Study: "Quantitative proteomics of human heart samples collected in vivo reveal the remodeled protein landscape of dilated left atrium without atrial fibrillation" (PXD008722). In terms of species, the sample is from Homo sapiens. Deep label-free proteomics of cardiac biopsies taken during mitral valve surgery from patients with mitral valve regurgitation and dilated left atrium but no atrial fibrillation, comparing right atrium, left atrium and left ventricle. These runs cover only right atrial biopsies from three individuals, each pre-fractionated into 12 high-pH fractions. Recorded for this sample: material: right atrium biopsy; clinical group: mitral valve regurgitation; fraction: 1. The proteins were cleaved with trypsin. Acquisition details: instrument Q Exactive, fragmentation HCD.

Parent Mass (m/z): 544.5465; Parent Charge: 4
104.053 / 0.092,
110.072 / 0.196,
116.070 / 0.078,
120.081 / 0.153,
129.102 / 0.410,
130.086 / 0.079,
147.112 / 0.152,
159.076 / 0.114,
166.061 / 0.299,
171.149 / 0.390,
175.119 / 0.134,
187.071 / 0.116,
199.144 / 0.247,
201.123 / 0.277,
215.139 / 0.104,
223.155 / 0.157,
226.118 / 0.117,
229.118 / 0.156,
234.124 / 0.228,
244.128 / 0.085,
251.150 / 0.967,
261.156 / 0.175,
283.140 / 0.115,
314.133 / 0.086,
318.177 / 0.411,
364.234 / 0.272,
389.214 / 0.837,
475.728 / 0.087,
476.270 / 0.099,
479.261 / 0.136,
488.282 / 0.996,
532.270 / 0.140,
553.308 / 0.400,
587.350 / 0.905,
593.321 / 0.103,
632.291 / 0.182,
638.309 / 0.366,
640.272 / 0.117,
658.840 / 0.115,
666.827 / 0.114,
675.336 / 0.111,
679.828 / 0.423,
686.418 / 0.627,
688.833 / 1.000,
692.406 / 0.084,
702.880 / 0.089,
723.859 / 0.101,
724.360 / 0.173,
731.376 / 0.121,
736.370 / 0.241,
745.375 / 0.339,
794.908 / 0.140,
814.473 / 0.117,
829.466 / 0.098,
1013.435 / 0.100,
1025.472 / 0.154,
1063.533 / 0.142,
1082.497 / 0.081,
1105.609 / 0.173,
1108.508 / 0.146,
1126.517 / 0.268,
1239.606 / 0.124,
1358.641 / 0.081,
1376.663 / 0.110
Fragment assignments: no ion series assigned
Call: none found
Observed mass: 2174.157 Da